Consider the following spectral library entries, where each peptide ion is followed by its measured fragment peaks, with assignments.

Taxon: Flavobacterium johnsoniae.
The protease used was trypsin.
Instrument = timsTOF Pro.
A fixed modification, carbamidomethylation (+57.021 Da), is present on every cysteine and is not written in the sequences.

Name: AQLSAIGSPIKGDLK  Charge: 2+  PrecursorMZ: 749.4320
200.109 [0.04]
312.189 [0.04]
313.180 [0.04]
328.194 [0.02]
340.161 [0.12]
400.222 [0.04] (b4)
408.220 [0.02]
446.263 [0.04]
453.245 [0.13] (b5-H2O)
468.241 [0.02]
471.254 [0.03] (b5)
511.264 [0.03]
522.315 [0.02]
544.273 [0.03]
552.889 [0.02]
555.315 [0.03]
566.325 [0.02] (b6-H2O)
584.309 [0.02]
584.339 [0.03] (b6)
635.348 [0.04]
640.876 [0.04] (y13-H2O^2)
641.758 [0.02]
649.889 [0.09] (y13^2)
650.380 [0.04]
657.360 [0.02]
682.397 [0.04]
720.371 [0.03]
739.434 [0.03]
740.438 [0.04]
740.920 [0.05] (p-NH3^2)
740.946 [0.04]
742.421 [0.02]
742.568 [0.01]
826.471 [0.03]
857.506 [0.14] (y8)
882.514 [0.01]
896.519 [0.04] (y9-H2O)
914.526 [0.21] (y9)
931.506 [0.03]
1009.592 [0.02] (y10-H2O)
1027.610 [0.08] (y10)
1039.578 [0.04]
1040.563 [0.01]
1049.635 [0.02]
1066.622 [0.02] (b11)
1185.690 [0.11] (y12)
1186.669 [0.02]
1352.758 [0.02]
1497.866 [1.00] (p)
Certainty: 0.99

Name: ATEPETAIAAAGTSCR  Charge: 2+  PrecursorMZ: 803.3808
328.148 [0.09] (internal TEP)
391.048 [0.09]
399.184 [0.06] (b4)
470.224 [0.06]
492.210 [0.08]
493.219 [0.09]
512.265 [0.19]
523.231 [0.10] (y4)
527.201 [0.08]
527.288 [0.13]
528.231 [0.14] (b5)
556.334 [0.11]
566.261 [0.06]
580.237 [0.17]
580.258 [0.32] (y5)
593.258 [0.08]
612.264 [0.11]
629.272 [0.10] (b6)
629.288 [0.10]
636.326 [0.09]
643.813 [0.27] (y13-H2O^2)
651.293 [0.62] (y6)
653.331 [0.10]
654.088 [0.02]
654.355 [0.07]
654.789 [0.03]
682.306 [0.08] (b7-H2O)
700.313 [0.21] (b7)
704.316 [0.12] (y7-H2O)
707.370 [0.05]
713.347 [0.16]
716.331 [0.10]
717.336 [0.14] (y14^2)
722.330 [0.32] (y7)
723.652 [0.05]
777.375 [0.11]
784.974 [0.04]
793.335 [0.20]
793.366 [0.75] (y8)
795.399 [0.04] (b8-H2O)
805.771 [0.04]
884.432 [0.13] (b9)
906.444 [0.37] (y9)
977.480 [0.07] (y10)
979.471 [0.05]
1078.519 [0.05] (y11)
1079.525 [0.13]
1219.569 [0.02]
1304.612 [0.24]
1304.628 [1.00] (y13)
1391.393 [0.04]
1434.660 [0.06]
1605.755 [0.31] (p)
Certainty: 0.99

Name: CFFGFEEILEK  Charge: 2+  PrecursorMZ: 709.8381
199.182 [0.11]
258.141 [0.07] (y2-H2O)
259.091 [0.09] (internal EE)
280.108 [0.81] (a2)
282.099 [0.09]
295.143 [0.07] (internal FF)
308.106 [0.36] (b2)
363.213 [0.07]
389.240 [0.09] (y3)
428.186 [0.08]
429.196 [0.06]
433.234 [0.08]
438.168 [0.08]
439.143 [0.06]
455.174 [0.15] (b3)
455.206 [0.06]
455.294 [0.07]
457.178 [0.06]
458.170 [0.07]
502.321 [0.17] (y4)
512.194 [0.18] (b4)
515.720 [0.06]
530.256 [0.07]
539.746 [0.08]
542.294 [0.08]
556.293 [0.09] (y9^2)
557.220 [0.06]
557.799 [0.07]
563.280 [0.10]
591.323 [0.07]
593.238 [0.06]
596.285 [0.06]
616.251 [0.06]
630.317 [0.06]
631.375 [0.06] (y5)
657.356 [0.05]
659.268 [0.18] (b5)
690.424 [0.07]
696.880 [0.07]
711.850 [0.06]
714.381 [0.08]
725.327 [0.06]
742.402 [0.11] (y6-H2O)
744.346 [0.07]
760.404 [0.06] (y6)
807.300 [0.06]
813.410 [0.09]
819.387 [0.09]
828.472 [0.07]
837.432 [0.06]
839.432 [0.06]
882.321 [0.06]
904.338 [0.05]
964.500 [0.78] (y8)
967.465 [0.06]
988.417 [0.06]
1098.491 [0.06]
1111.435 [0.06]
1111.567 [0.90] (y9)
1111.608 [0.11]
1115.440 [0.06]
1115.577 [0.06]
1401.668 [0.58]
1418.662 [1.00] (p)
Certainty: 0.99